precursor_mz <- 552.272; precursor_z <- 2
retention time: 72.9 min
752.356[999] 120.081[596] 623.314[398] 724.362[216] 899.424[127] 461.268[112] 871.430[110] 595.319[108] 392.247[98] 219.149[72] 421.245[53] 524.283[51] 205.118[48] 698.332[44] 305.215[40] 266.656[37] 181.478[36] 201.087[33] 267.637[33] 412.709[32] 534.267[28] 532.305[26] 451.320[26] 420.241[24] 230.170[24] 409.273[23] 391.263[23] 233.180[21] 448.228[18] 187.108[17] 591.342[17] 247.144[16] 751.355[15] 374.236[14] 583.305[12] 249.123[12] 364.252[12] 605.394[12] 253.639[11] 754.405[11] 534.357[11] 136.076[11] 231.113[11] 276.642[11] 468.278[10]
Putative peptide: (tmtpro)-SC(cam)AEFVS (medium, 80%)
Peak assignments: 752.356 b4+, 120.081 imm F, 623.314 b3+, 724.362 a4+, 899.424 b5+, 871.430 a5+, 595.319 a3+, 392.247 b1+, 219.149 FV-CO internal, 524.283 a2+, 205.118 y2+, 305.215 tag ion, 201.087 AE internal, 534.267 b2-H2O+, 187.108 y2-H2O+, 247.144 FV internal, 364.252 a1+

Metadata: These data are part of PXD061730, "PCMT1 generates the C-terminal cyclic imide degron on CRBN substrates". The study's record names Homo sapiens and Mus musculus. Experimental condition: run type: fraction series; material: hippocampus; tmt channels: wild type and Crbn knockout mice (4 each); fraction: 4. The sample was digested using trypsin. The spectra come from Orbitrap Eclipse, and fragmentation was by HCD.